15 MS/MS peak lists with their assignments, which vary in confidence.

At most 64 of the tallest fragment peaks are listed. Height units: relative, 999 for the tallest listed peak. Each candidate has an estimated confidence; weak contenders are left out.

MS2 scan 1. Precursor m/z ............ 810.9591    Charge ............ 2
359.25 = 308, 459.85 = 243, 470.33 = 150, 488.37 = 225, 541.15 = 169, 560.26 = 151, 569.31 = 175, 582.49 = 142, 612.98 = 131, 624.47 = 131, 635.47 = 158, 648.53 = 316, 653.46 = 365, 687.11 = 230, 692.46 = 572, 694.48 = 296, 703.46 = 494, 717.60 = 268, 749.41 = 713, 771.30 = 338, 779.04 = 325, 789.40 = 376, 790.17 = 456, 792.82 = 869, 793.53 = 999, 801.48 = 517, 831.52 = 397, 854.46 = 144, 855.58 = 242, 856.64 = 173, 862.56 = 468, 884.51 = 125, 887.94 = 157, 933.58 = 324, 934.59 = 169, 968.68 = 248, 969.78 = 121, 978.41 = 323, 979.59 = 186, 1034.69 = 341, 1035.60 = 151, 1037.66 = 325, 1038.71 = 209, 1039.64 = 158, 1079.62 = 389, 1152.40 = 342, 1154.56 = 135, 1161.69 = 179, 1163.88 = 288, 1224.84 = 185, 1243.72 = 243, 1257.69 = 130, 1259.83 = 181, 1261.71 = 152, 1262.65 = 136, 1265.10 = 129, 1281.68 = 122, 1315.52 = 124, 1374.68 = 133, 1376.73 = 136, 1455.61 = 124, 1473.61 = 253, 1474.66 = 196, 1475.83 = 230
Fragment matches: y6 (692.46), p-H2O²⁺ (801.48), b7 (653.46), y3 (359.25), y8 (968.68), y7 (855.58), y11 (1224.84), b7-H2O (635.47), b6 (582.49), y11²⁺ (612.98), y12 (1281.68), y8 M+1 (969.78)
Top candidate: [+26.0157]-EALGGQALYPHVLVK, probability 75%; or another sequence or form, probability 25%

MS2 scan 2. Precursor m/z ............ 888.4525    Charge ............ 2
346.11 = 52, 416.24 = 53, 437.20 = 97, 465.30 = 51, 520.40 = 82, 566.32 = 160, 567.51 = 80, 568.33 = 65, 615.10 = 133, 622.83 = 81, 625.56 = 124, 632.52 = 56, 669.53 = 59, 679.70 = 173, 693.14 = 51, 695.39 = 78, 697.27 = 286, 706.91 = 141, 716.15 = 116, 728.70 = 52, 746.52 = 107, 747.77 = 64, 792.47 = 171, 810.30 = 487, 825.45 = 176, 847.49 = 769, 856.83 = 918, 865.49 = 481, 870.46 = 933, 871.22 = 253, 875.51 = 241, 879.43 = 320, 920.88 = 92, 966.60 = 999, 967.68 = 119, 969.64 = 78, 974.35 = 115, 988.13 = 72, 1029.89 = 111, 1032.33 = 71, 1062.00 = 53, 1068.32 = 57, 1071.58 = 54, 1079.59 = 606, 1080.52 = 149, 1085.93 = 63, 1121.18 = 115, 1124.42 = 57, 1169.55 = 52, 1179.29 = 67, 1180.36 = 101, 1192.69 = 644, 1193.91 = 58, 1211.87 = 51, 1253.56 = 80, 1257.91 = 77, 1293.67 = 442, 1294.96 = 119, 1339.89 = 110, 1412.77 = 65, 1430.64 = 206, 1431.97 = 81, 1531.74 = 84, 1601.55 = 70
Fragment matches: y8 (966.60), y10 (1192.69), y9 (1079.59), b7 (810.30), y7 (865.49), y11 (1293.67), p-H2O²⁺ (879.43), b6 (697.27), y12 (1430.64), b7-H2O (792.47), y4 (566.32), y9 M+1 (1080.52), y12-H2O²⁺ (706.91), y8 M+1 (967.68), y12²⁺ (716.15), b12 (1339.89), y3 (437.20), y13 (1531.74), y4 M+1 (567.51), y5 (695.39), y12-H2O (1412.77), a6 (669.53), b3 (346.11), b4-H2O (465.30)
Top candidate: [+42.0106]-MATHTLITGLEEYVR, probability 85%; or another sequence or form, probability 15%
Mass error: -1.1 ppm | Backbone bonds with an ion: 10 of 14 | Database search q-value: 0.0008 | Source protein: Large proline-rich protein BAG6 (BAG6, P46379) | Residues: 806-820 | Taxon: Homo sapiens

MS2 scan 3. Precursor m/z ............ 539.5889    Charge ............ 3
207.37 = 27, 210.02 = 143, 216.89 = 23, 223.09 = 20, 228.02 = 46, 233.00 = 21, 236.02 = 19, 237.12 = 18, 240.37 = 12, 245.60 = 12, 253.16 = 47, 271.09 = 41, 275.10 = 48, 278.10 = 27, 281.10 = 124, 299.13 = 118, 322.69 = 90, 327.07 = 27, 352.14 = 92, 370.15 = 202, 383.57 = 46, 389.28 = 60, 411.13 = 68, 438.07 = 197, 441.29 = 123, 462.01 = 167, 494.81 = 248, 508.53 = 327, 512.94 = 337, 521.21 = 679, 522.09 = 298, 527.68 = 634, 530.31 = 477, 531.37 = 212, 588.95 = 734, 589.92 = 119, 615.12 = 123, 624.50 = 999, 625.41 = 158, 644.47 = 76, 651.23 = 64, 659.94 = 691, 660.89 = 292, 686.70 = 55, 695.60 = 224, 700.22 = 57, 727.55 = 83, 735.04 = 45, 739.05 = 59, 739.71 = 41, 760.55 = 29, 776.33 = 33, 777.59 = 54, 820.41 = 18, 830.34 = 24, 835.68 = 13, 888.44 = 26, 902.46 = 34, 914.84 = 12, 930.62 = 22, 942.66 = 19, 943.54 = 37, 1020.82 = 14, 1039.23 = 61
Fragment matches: y11²⁺ (624.50), y10²⁺ (588.95), y12²⁺ (659.94), y8²⁺ (494.81), y13²⁺ (695.60), b5 (370.15), y7²⁺ (438.07), b3-H2O (210.02), b4-H2O (281.10), b6 (441.29), b4 (299.13), b5-H2O (352.14), y6²⁺ (389.28), y14²⁺ (739.05), b3 (228.02)
Top candidate: [+26.0157]-GGSAAATSNPHHDNVR, probability 85%; or another sequence or form, probability 15%
Mass error: -0.2 ppm | Backbone bonds with an ion: 8 of 15 | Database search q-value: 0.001 | Source protein: Mitochondrial fission factor (MFF, Q9GZY8) | Residues: 256-271 | Taxon: Homo sapiens

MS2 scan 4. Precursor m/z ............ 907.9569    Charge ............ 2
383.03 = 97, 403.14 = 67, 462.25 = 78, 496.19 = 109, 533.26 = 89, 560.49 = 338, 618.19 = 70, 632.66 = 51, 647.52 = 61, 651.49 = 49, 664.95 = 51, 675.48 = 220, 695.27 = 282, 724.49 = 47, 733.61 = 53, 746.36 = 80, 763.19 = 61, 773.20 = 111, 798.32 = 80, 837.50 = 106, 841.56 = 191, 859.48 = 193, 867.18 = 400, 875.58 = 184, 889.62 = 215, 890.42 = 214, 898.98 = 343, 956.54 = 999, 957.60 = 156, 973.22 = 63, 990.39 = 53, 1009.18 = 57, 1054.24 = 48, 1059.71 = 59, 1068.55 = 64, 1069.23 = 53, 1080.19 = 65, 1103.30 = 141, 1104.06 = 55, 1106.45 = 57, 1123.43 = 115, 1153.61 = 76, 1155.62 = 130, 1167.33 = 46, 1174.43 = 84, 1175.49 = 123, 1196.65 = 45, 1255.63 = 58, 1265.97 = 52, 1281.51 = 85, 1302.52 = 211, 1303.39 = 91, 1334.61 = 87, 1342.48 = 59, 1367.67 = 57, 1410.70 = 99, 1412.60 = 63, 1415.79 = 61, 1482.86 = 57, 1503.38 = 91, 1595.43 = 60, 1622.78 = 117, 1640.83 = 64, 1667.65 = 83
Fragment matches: y9 (956.54), p-H2O²⁺ (898.98), y5 (560.49), b6-NH3 (695.27), y6 (675.48), y12 (1302.52), b7 or y8 (859.48), b7-H2O or y8-H2O (841.56), y9 M+1 (957.60), b15-H2O (1622.78), b4-NH3 (496.19), b3-NH3 (383.03), y12 M+1 (1303.39), y11 (1174.43), y7 (746.36), b15 (1640.83), y13 (1415.79), b12 (1342.48), b11 (1255.63)
Top candidate: QE[+14.0157]QIQAM[+15.9949]PLADSQAVR, probability 85%; or another sequence or form, probability 15%
Mass error: -0.0 ppm | Backbone bonds with an ion: 9 of 15 | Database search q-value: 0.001 | Source protein: Plectin (PLEC, Q15149) | Residues: 1367-1382 | Taxon: Homo sapiens

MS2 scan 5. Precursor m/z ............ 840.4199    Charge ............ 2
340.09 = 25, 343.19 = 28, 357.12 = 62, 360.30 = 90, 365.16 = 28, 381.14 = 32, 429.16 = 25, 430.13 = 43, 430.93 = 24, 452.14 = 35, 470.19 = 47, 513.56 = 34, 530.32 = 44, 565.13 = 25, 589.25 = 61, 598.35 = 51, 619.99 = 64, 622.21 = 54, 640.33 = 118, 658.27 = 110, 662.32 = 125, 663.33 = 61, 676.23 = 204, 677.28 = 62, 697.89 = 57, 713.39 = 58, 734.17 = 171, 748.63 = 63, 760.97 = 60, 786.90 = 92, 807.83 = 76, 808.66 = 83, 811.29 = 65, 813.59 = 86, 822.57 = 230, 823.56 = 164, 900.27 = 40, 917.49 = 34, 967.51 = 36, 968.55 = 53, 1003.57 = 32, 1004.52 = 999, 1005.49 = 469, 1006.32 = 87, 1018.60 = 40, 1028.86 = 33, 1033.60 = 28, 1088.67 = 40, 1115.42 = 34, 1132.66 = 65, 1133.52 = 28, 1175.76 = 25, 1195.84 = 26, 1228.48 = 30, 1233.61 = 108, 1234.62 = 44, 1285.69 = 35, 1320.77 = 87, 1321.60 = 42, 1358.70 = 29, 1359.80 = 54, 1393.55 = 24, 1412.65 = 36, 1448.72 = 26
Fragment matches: y10 (1004.52), y10 M+1 (1005.49), b6 (676.23), y6 (662.32), b6-H2O (658.27), y12 (1233.61), b3 (360.30), y13 (1320.77), y11 (1132.66), b6 M+1 (677.28), y6 M+1 (663.33), b5-H2O (530.32), y12 M+1 (1234.62), y13 M+1 (1321.60), b9-NH3 (900.27), y4 (452.14), b11 (1115.42), b9 (917.49), y3 (381.14), b12 (1228.48), y11 M+1 (1133.52), b4-H2O (429.16)
Top candidate: [+42.0106]-GM[+15.9949]ISTQPGSTPLASFK, probability 85%; or another sequence or form, probability 15%
Mass error: +1.0 ppm | Backbone bonds with an ion: 9 of 15 | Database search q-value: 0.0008

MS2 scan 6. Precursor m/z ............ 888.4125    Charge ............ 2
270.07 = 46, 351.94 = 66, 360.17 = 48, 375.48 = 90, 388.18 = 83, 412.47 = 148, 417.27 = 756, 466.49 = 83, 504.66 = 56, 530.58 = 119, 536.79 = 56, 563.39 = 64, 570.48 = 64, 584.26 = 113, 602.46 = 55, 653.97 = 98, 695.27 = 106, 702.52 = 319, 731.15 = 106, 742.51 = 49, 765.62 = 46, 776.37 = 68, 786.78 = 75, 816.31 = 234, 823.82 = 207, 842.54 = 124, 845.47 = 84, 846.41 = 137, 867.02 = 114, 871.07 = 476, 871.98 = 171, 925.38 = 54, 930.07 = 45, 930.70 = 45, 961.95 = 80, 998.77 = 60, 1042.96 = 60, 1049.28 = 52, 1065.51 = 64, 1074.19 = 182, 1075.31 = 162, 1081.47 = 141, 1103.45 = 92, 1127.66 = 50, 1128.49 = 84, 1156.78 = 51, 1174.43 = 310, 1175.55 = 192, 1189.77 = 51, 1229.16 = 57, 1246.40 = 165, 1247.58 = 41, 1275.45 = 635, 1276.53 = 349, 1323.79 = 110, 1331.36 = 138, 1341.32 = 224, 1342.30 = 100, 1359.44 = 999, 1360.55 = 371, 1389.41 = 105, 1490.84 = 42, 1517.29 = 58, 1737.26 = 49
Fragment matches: b12 (1359.44), y3 (417.27), y11 (1275.45), b12 M+1 (1360.55), y11 M+1 (1276.53), y6 (702.52), y10 (1174.43), b12-H2O (1341.32), y10 M+1 (1175.55), b9 (1074.19), b11 (1246.40), b7 (846.41), y9²⁺ or y4 (530.58), b5-H2O (584.26), y12²⁺ (695.27), b12-H2O M+1 (1342.30), b3 (388.18), a3 (360.17), b11 M+1 (1247.58)
Top candidate: [+42.0106]-ESEITDEDIDGILER, probability 80%; or another sequence or form, probability 20%

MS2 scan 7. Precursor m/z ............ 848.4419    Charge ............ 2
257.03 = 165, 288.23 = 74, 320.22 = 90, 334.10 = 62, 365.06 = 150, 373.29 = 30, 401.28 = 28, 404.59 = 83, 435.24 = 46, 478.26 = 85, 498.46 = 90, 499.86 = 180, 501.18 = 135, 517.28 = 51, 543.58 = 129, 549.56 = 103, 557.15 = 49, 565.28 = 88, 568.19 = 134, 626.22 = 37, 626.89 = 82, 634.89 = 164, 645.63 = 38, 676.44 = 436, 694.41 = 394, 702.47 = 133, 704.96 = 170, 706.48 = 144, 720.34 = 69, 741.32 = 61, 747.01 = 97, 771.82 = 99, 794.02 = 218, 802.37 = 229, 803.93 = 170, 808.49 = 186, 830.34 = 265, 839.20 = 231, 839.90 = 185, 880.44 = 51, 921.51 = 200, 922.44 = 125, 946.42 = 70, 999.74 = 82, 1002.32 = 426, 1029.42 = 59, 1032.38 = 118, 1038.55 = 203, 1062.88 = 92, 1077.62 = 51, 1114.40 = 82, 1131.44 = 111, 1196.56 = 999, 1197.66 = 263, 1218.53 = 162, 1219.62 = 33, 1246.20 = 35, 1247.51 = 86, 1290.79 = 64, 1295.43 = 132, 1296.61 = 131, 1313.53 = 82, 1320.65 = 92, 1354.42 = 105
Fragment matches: y11 (1196.56), b9 (1002.32), y6 (694.41), y11 M+1 (1197.66), p-H2O²⁺ (839.20), y9 (921.51), y13²⁺ (704.96), b11 (1218.53), y3 (365.06), y12 (1295.43), y12 M+1 (1296.61), y9 M+1 (922.44), y10-NH3 (1032.38), b10 (1131.44), y5 (565.28), y4 (478.26), b12-H2O (1313.53), b10-NH3 (1114.40), b2 (288.23), b11 M+1 (1219.62), a3 (373.29), b3 (401.28)
Top candidate: [+26.0157]-NFLVFQGAVESIAM[+15.9949]K, probability 90%
Mass error: -0.5 ppm | Backbone bonds with an ion: 8 of 14 | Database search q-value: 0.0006 | Source protein: Structural maintenance of chromosomes protein 1A (SMC1A, Q14683) | Residues: 132-146 | Taxon: Homo sapiens

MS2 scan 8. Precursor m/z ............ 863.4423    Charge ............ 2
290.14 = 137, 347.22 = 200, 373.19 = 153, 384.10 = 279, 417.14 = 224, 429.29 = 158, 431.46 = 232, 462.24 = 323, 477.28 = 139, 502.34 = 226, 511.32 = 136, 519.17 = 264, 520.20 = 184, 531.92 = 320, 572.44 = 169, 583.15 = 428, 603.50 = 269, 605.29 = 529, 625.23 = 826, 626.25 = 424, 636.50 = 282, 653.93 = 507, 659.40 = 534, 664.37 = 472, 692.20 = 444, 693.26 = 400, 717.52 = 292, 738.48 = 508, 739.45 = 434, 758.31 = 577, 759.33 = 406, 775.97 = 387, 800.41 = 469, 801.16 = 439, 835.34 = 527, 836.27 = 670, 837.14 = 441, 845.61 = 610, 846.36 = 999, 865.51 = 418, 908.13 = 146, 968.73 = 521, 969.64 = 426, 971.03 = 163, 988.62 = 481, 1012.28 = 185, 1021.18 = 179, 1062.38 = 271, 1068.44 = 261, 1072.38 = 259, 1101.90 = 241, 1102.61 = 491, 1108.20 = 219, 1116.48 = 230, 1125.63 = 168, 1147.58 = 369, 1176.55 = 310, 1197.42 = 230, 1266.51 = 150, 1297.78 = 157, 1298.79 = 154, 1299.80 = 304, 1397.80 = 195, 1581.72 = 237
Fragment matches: y5 (625.23), b7 (758.31), b6 (659.40), y8 (968.73), y6 (738.48), b9 (988.62), y5 M+1 (626.25), y4 (462.24), b10 (1101.90), a5 (502.34), y3 (347.22), b4 (429.29), y11 (1297.78), y11 M+1 (1298.79)
Top candidate: [+26.0157]-FGVVTEVVMIYDAEK, probability 85%; or another sequence or form, probability 15%
Mass error: +0.3 ppm | Backbone bonds with an ion: 7 of 14 | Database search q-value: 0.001 | Source protein: DAZ-associated protein 1 (DAZAP1, Q96EP5) | Residues: 136-150 | Taxon: Homo sapiens

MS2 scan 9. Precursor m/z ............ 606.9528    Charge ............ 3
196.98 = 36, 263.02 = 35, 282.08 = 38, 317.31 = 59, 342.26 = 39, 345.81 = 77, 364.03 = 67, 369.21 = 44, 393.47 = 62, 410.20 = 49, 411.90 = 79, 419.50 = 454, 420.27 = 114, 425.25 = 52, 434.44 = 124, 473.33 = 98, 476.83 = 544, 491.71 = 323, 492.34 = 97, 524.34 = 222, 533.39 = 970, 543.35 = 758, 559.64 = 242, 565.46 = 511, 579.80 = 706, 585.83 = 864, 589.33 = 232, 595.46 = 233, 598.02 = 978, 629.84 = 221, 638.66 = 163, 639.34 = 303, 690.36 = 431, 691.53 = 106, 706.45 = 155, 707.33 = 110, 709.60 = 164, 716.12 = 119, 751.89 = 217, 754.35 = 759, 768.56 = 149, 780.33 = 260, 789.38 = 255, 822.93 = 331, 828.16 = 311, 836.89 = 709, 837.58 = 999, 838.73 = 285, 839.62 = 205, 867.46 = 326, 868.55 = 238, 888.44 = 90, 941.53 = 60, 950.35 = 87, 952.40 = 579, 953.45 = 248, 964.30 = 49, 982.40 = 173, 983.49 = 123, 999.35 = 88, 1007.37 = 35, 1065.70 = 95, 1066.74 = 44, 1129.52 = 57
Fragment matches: y9²⁺ (533.39), b7 (754.35), y5 (543.35), b15²⁺ (836.89), y8 (952.40), y8²⁺ (476.83), y7²⁺ (419.50), b8 (867.46), b9²⁺ (491.71), b14²⁺ or y13-H2O²⁺ (780.33), y13²⁺ (789.38), y8 M+1 (953.45), y14³⁺ (559.64), y9-H2O²⁺ (524.34), b11-H2O²⁺ (629.84), b13²⁺ (751.89), b9 (982.40), y6 (706.45), b8²⁺ (434.44), b9 M+1 (983.49), y12²⁺ (716.12), y3 (317.31), b8-H2O²⁺ (425.25)
Top candidate: AAVM[+15.9949]HDILDMM[+31.9898]PEGIK, probability 85%; or another sequence or form, probability 15%
Mass error: +0.2 ppm | Backbone bonds with an ion: 10 of 15 | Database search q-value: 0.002 | Source protein: Pre-mRNA-processing-splicing factor 8 (PRPF8, Q6P2Q9) | Residues: 687-702 | Taxon: Homo sapiens

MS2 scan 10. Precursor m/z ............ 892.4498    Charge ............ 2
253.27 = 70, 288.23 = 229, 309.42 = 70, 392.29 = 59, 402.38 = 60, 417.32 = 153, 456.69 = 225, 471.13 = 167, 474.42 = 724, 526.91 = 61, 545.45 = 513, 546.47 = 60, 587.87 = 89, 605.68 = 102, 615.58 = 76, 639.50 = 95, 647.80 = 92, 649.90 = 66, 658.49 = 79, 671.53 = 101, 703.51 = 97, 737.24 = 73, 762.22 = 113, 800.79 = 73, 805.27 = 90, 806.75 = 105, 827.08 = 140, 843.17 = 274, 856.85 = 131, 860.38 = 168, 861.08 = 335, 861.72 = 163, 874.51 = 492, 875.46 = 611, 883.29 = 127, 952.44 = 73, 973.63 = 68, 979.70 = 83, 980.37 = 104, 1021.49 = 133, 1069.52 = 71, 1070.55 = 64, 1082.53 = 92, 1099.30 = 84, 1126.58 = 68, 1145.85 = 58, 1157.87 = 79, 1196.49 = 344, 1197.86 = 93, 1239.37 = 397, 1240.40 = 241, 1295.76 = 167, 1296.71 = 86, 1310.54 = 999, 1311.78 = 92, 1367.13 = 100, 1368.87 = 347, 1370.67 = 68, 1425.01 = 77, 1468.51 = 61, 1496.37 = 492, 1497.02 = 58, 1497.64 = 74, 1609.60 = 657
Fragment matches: b11 (1310.54), y4 (474.42), b14 (1609.60), y5 (545.45), b10 (1239.37), y10 (1196.49), b10 M+1 (1240.40), y2 (288.23), b4-H2O (471.13), y11 (1295.76), y3 (417.32), p-H2O²⁺ (883.29), b6 (703.51), y11-H2O²⁺ (639.50), y7 (805.27), y11 M+1 (1296.71), y6 (658.49), y8 (952.44), b9 (1126.58), y5 M+1 (546.47)
Top candidate: [+26.0157]-VYTVVDEM[+15.9949]FLAGEIR, probability 85%; or another sequence or form, probability 15%
Mass error: -0.7 ppm | Backbone bonds with an ion: 11 of 14 | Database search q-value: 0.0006 | Source protein: AP-2 complex subunit sigma (AP2S1, P53680) | Residues: 110-124 | Taxon: Homo sapiens

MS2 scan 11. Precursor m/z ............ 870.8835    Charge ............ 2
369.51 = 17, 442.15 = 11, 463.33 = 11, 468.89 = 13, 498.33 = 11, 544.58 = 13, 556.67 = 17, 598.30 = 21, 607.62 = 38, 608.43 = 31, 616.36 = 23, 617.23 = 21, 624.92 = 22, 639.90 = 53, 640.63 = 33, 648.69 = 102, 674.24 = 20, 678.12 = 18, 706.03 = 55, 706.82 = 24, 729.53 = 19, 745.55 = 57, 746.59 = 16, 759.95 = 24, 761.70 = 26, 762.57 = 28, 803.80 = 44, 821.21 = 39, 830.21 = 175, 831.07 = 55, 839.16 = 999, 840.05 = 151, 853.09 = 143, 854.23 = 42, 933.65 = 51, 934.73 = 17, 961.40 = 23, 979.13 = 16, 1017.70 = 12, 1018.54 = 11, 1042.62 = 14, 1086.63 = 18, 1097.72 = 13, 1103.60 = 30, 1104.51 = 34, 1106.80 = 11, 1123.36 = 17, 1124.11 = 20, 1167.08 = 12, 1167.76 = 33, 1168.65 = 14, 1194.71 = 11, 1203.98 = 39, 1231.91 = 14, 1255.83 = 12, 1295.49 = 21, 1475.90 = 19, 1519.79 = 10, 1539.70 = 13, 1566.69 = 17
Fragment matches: y10²⁺ (648.69), y5-NH3 (745.55), y11²⁺ (706.03), y7 (933.65), y9 (1167.76), y5 (762.57), b9-H2O (961.40), y7 M+1 (934.73), y5-NH3 M+1 (746.59), y9 M+1 (1168.65)
Top candidate: SNEDQSM[+15.9949]GNW[+31.9898]QIKR, probability 40%; or another sequence or form, probability 60%

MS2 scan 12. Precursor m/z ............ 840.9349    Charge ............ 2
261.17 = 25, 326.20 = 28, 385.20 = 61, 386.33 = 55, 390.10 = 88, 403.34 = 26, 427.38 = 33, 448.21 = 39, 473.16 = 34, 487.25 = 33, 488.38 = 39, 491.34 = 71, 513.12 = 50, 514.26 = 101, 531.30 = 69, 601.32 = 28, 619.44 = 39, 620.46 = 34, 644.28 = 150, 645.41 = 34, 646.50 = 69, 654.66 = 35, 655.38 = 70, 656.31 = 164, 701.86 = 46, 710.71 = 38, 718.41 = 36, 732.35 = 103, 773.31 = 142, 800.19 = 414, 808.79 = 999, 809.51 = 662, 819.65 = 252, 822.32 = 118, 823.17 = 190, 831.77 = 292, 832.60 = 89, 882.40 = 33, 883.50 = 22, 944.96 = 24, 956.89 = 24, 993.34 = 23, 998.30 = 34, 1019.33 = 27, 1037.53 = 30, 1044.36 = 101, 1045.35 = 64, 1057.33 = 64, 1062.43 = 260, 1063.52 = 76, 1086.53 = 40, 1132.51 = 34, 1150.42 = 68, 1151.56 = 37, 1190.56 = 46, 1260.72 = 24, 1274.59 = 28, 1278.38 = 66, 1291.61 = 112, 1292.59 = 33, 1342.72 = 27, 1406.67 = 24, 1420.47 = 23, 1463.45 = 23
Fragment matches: p-H2O²⁺ (831.77), y8 (1062.43), y5 (644.28), y10 (1291.61), y4-NH3 (514.26), y8-H2O (1044.36), b3 (390.10), y8 M+1 (1063.52), y4 (531.30), y10²⁺ (646.50), b9 (1150.42), b10 (1278.38), y8-H2O M+1 (1045.35), y3-H2O (385.20), y4-H2O (513.12), y9 (1190.56), b9 M+1 (1151.56), b4-H2O (473.16), y5 M+1 (645.41), b9-H2O (1132.51), y10 M+1 (1292.59), b8 (1037.53), y10-NH3 (1274.59), b5-H2O (601.32), b8-H2O (1019.33), y3 (403.34), b2 (261.17), b11 (1406.67)
Top candidate: M[+15.9949]LETKW[+31.9898]SLLQQQK, probability 85%; or another sequence or form, probability 15%
Mass error: -0.0 ppm | Backbone bonds with an ion: 8 of 12 | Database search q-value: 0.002 | Source protein: Keratin, type II cytoskeletal 8 (KRT8, P05787) | Residues: 118-130 | Taxon: Homo sapiens

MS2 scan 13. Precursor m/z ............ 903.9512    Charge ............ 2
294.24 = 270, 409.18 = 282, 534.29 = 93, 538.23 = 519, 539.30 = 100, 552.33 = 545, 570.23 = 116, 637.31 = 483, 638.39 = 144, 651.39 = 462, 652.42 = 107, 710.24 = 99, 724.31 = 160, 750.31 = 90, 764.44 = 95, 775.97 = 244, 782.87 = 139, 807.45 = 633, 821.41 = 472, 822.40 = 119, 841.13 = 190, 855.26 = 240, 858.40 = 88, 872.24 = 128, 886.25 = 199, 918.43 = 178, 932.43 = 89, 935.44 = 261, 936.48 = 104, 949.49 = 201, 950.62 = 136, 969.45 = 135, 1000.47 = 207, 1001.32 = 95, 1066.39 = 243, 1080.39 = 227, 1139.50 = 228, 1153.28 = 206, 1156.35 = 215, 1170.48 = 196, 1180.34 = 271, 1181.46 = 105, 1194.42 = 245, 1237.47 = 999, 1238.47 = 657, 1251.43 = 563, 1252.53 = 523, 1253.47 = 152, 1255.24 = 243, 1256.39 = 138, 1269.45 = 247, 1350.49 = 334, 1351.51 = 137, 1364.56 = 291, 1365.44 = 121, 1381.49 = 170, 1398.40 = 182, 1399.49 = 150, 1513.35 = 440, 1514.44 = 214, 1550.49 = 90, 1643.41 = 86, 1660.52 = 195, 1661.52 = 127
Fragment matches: y11 (1237.47), y11 M+1 (1238.47), y7 (807.45), b12-H2O (1251.43), b5-H2O (552.33), b12-H2O M+1 (1252.53), y4 (538.23), y5 (637.31), b14 (1513.35), y12 (1350.49), y3 (409.18), y10 (1180.34), y2 (294.24), y8 (935.44), b12 (1269.45), y14²⁺ (775.97), y9 (1066.39), b8-NH3 (855.26), b14 M+1 (1514.44), b9 (1000.47), b11 (1170.48), b15 (1660.52), y8-NH3 (918.43), b13-NH3 (1381.49), b7-NH3 (724.31), y5 M+1 (638.39), y12 M+1 (1351.51), b8 (872.24), b15 M+1 (1661.52), b5 (570.23), y10 M+1 (1181.46), y8 M+1 (936.48), y4 M+1 (539.30), b9 M+1 (1001.32), y14 (1550.49), y6 (750.31)
Top candidate: LE[+14.0157]AELGNMQGLVEDFK, probability 45%; or LEAE[+14.0157]LGNMQGLVEDFK, probability 30%; or LEAELGNMQGLVE[+14.0157]DFK, probability 15%; or another sequence or form, probability 10%
Source protein: Keratin, type II cytoskeletal 8 (KRT8, P05787) | Residues: 161-176 | Taxon: Homo sapiens

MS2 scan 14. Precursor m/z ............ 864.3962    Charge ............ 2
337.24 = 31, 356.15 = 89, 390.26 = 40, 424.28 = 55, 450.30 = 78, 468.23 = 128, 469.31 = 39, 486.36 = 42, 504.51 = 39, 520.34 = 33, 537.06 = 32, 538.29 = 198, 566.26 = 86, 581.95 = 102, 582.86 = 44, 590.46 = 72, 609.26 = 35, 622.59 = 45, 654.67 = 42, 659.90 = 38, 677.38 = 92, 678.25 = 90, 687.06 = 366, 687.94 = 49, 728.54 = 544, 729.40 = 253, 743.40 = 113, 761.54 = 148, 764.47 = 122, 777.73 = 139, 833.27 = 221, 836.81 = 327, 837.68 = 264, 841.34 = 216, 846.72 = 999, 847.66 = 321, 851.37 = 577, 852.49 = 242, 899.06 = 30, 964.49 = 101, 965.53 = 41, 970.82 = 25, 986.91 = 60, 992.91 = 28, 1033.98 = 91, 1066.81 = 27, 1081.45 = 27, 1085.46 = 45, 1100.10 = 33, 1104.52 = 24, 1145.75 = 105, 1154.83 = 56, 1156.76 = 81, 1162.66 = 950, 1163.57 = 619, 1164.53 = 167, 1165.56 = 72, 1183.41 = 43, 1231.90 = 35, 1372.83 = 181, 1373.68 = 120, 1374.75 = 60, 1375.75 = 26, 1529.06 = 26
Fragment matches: -
Top candidate: none found

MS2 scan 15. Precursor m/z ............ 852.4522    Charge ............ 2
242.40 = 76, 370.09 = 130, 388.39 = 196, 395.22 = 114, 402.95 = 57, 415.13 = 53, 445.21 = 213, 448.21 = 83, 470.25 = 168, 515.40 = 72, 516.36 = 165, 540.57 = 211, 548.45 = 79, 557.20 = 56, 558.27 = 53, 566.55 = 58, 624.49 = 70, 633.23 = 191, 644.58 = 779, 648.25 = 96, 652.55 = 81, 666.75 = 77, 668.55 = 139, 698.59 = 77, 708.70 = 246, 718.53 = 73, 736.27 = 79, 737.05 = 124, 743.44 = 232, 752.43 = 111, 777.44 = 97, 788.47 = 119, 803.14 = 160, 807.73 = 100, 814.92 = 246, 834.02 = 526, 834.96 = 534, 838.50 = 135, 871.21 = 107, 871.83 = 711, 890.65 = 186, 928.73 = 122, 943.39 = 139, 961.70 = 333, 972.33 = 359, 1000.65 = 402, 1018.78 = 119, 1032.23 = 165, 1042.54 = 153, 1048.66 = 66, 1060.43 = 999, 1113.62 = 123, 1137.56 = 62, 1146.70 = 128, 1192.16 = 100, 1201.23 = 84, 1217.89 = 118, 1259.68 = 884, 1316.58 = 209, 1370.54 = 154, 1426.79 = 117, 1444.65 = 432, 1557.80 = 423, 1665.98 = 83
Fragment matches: b10 (1060.43), b12 (1259.68), y6 (644.58), y9 (871.83), b14 (1444.65), b15 (1557.80), y10 (1000.65), b9 (961.70), y7 (743.44), y4 (445.21), b13 (1316.58), y3 (388.39), b8 (890.65), y5 (516.36), y15²⁺ (803.14), b10-H2O (1042.54), b9-H2O (943.39), y11 (1113.62), b14-H2O (1426.79), y11-H2O²⁺ (548.45), y2-H2O (242.40), y11²⁺ (557.20)
Top candidate: [+42.0106]-GIYQSLEGAVQAGQLK, probability 90%
Mass error: +0.5 ppm | Backbone bonds with an ion: 12 of 15 | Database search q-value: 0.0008 | Source protein: Plectin (PLEC, Q15149) | Residues: 478-493 | Taxon: Homo sapiens

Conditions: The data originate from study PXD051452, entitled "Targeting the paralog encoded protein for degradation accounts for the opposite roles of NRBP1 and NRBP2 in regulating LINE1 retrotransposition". The sample under study is from Homo sapiens. Digestion: trypsin. Fragment tolerance: 0.5 m/z.